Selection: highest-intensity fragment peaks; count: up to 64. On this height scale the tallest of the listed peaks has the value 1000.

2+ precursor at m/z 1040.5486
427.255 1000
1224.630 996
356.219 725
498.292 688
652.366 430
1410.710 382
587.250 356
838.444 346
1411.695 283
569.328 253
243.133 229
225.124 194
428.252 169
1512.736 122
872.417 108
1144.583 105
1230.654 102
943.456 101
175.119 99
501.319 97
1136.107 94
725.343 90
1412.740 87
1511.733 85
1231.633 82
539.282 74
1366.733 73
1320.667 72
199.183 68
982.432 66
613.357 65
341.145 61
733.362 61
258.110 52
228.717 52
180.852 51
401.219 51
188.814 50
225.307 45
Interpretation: (ac)-SLLAAATWPLAAFGEFTSGK
Probability correct: 90%
PTMs: acetylation on the N-terminus
Backbone bonds with an ion: 12 of 19
Peak identities: 225.124 [b2-H2O]; 243.133 [b2]; 356.219 [b3]; 427.255 [b4]; 498.292 [b5]; 539.282 [y5]; 569.328 [b6]; 652.366 [b7-H2O]; 725.343 [y7]; 838.444 [b8-H2O]; 872.417 [y8]; 943.456 [y9]; 1224.630 [y12]; 1410.710 [y13]; 1412.740 [b14]; 1511.733 [y14]; 1512.736 [y14 iso1]

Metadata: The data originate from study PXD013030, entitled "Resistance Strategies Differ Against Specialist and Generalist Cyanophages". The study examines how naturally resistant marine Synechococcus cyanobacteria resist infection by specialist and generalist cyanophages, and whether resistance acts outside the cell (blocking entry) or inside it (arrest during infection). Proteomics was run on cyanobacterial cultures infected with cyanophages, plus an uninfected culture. The sample: organism: Synechococcus; treatment: cyanophage infection. Digestion: trypsin. Acquired on Q Exactive with HCD.